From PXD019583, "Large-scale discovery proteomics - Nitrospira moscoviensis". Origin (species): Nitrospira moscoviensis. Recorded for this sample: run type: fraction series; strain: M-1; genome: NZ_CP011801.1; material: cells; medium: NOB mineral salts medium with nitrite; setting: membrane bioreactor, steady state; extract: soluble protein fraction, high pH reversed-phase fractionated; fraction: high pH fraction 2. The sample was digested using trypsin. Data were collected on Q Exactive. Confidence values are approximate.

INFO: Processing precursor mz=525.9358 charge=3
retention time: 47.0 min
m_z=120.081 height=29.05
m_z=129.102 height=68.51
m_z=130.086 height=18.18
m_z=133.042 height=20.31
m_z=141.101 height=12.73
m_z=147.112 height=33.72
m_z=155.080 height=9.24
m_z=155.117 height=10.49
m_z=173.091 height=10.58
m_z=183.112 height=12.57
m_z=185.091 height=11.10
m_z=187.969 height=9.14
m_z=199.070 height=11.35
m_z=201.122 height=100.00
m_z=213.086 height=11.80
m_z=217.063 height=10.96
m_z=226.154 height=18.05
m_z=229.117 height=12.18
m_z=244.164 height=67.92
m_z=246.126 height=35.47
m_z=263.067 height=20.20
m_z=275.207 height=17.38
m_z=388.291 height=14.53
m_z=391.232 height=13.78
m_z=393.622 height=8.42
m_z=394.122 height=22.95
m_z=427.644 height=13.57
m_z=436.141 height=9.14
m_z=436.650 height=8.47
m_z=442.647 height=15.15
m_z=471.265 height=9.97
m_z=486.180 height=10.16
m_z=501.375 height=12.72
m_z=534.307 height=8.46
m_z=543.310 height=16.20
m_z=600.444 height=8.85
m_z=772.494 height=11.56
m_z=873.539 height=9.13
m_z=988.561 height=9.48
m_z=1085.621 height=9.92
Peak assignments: 147.112 [y1 +K], 275.207 [y2 +K], 388.291 [y3 +L], 501.375 [y4 +I], 600.444 [y5 +V], 772.494 [y7 +GD], 873.539 [y8 +T], 988.561 [y9 +D], 1085.621 [y10 +P], 543.310 [y10++], 229.117 [b2 +DL], 129.102 [y1-H2O], 130.086 [y1-NH3], 534.307 [y10-H2O++], 201.122 [a2], 486.180 [int(PDTGD)]
Candidate sequences:
1. DLM[Oxidation]DPDTGDVILKK | 0.99
Mods: oxidation on M3 | Elemental formula: C67H114N16O25S | Explained intensity: 47% | Cleavages seen: 10 of 13 | Protein: DNA-directed RNA polymerase subunit beta (rpoB, A0A0K2GAJ6) | Position in protein: 995-1008 | Neutral mass: 1574.786 Da